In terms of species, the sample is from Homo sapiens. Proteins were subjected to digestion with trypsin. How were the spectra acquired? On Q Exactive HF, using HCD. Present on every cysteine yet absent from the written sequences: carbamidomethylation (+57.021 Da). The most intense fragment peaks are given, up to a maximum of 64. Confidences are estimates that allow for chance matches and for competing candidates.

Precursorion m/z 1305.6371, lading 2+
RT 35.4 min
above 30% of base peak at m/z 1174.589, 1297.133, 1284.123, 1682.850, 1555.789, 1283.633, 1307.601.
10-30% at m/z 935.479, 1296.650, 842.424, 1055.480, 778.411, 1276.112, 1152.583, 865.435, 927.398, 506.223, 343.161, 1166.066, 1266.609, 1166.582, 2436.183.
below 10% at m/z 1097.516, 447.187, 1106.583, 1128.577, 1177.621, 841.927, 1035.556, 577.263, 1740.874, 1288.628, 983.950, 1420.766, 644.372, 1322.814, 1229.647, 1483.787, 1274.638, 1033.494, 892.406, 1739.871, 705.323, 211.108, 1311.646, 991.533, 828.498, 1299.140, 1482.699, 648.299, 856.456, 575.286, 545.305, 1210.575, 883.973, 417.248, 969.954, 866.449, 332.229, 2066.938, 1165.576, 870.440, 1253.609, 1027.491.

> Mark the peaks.
417.248 (y3); 545.305 (y4); 644.372 (y5); 828.498 (y7); 991.533 (y8); 1128.577 (y9); 1229.647 (y10); 1555.789 (y13); 778.411 (y13++); 856.456 (y14++); 935.479 (y16++); 1174.589 (y20++); 1055.480 (b9); 1482.699 (b13); 927.398 (b16++); 983.950 (b17++); 1033.494 (b18++); 1097.516 (b19++); 2436.183 (b21); 1165.576 (y20-H2O++); 1166.066 (y20-NH3++); 447.187 (b4-H2O); 1027.491 (a9); 1296.650 (p-H2O++); 1297.133 (p-NH3++)

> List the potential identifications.
FDTTFESARPTQTHM[Dioxidation]ALVQLER
How sure: probable, 90%

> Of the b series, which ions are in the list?
b9, b13, b16, b17, b18, b19 and b21.